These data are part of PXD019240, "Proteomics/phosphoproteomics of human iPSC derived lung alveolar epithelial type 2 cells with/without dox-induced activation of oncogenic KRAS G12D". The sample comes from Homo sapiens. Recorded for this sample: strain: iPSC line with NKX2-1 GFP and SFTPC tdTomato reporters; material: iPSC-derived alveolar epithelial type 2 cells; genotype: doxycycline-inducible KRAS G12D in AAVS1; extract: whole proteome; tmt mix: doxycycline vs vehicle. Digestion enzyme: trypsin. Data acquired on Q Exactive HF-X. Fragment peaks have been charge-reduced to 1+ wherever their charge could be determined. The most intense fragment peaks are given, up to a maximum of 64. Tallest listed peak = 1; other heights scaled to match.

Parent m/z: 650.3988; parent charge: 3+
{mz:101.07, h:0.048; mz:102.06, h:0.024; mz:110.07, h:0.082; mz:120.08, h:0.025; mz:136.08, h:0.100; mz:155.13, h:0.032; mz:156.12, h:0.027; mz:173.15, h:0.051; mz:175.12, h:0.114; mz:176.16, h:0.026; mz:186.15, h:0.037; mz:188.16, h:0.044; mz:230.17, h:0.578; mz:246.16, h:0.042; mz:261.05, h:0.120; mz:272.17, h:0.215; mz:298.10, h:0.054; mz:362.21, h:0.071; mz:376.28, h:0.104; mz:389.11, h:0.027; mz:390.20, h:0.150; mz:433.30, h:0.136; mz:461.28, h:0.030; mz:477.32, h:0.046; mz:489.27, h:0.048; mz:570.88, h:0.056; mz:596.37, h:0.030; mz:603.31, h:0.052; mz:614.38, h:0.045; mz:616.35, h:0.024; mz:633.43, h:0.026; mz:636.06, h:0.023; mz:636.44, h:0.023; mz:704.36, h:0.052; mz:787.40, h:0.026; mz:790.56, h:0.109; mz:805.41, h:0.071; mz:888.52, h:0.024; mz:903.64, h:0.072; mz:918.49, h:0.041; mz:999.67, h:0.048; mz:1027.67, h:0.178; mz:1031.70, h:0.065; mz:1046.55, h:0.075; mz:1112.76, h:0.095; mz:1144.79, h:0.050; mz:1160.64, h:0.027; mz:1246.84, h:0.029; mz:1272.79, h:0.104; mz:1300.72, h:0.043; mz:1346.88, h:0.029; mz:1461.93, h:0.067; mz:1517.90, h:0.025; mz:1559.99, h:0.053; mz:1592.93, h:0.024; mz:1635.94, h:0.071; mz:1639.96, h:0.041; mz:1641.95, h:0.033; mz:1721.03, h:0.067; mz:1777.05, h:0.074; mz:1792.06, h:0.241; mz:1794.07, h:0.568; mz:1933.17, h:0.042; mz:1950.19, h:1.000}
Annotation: 376.28 [y1 +K[+229.1629]], 433.30 [y2 +G], 790.56 [y3 +K[+229.1629]], 903.64 [y4 +I], 1031.70 [y5 +Q], 1144.79 [y6 +L], 1346.88 [y8 +TT], 1559.99 [y10 +VN], 390.20 [b1 +[+229.1629]-C[+57.0215]], 489.27 [b2 +V], 603.31 [b3 +N], 704.36 [b4 +T], 805.41 [b5 +T], 918.49 [b6 +L], 1046.55 [b7 +Q], 787.40 [b5-H2O], 362.21 [a1], 461.28 [a2], 101.07 [imm Q], 230.17 [whole tag]
Best match: [+229.1629]-C[+57.0215]VNTTLQIK[+229.1629]GK[+229.1629] (0.99)
Modified residues: a TMT 6/10/11-plex tag on the N-terminus, carbamidomethylation on C1, a TMT 6/10/11-plex tag on K9 and a TMT 6/10/11-plex tag on K11
Theoretical neutral mass: 1948.1748 Da
Intensity explained: 31%
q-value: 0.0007
From protein: Adenylyl cyclase-associated protein 1 (CAP1, Q01518)
Species: Homo sapiens
Order not fixed by the main ion series: none